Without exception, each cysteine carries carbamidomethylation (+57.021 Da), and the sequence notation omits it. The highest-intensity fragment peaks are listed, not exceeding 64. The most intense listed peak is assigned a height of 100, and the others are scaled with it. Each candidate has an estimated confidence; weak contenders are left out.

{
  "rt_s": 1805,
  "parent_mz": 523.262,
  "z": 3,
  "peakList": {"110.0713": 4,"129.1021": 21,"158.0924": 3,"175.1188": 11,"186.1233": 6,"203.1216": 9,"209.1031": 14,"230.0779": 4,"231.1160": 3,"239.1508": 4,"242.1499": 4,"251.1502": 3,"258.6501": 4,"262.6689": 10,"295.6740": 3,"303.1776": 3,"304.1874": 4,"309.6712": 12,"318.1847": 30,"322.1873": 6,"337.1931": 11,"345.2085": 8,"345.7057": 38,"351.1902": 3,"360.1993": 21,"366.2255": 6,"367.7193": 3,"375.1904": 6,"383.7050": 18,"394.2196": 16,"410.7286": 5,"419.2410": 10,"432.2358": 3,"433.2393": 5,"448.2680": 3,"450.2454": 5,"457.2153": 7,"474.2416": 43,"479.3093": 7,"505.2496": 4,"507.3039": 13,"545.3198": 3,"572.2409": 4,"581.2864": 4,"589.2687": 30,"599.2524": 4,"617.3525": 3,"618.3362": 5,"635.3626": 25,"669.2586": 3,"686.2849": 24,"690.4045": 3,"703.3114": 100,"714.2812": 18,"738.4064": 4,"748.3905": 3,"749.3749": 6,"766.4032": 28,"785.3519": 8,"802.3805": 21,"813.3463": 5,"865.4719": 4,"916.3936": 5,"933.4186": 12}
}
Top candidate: GKAHIQMVNDNGQR (0.99)
Modifications: none
Monoisotopic mass: 1566.7685 Da
Cleavages seen: 11 of 13
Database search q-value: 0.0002
Precursor neutral mass: 1566.764 Da
Residues whose order the peaks leave open: G1-K2, A3-H4
Fragment assignments: {"175.12": "y1", "303.18": "y2", "360.20": "y3", "474.24": "y4", "589.27": "y5", "703.31": "y6", "802.38": "y7", "933.42": "y8", "186.12": "b2", "394.22": "b4", "507.30": "b5", "635.36": "b6", "318.18": "b6²⁺", "766.40": "b7", "383.71": "b7²⁺", "865.47": "b8", "433.24": "b8²⁺", "158.09": "y1-NH3", "457.22": "y4-NH3", "572.24": "y5-NH3", "686.28": "y6-NH3", "785.35": "y7-NH3", "916.39": "y8-NH3", "239.15": "b3-H2O", "617.35": "b6-H2O", "618.34": "b6-NH3", "309.67": "b6-NH3²⁺", "748.39": "b7-H2O", "749.37": "b7-NH3", "375.19": "b7-NH3²⁺", "366.23": "a4", "479.31": "a5", "738.41": "a7", "203.12": "internal-MV-CO", "209.10": "internal-AH", "230.08": "internal-ND", "231.12": "internal-MV", "242.15": "internal-IQ", "251.15": "internal-HI", "322.19": "internal-AHI", "450.25": "internal-AHIQ", "110.07": "imm(H)"}

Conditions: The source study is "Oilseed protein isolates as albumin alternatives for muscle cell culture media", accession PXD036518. Sample conditions: organism: Brassica napus; material: rapeseed protein isolate; extract: alkaline extraction, acid precipitation, soluble at pH 7.2, ultrafiltration 3 kDa. Enzyme used for proteolysis: trypsin. The peptide ions were fragmented by HCD; the mass spectrometer was Orbitrap Exploris 480.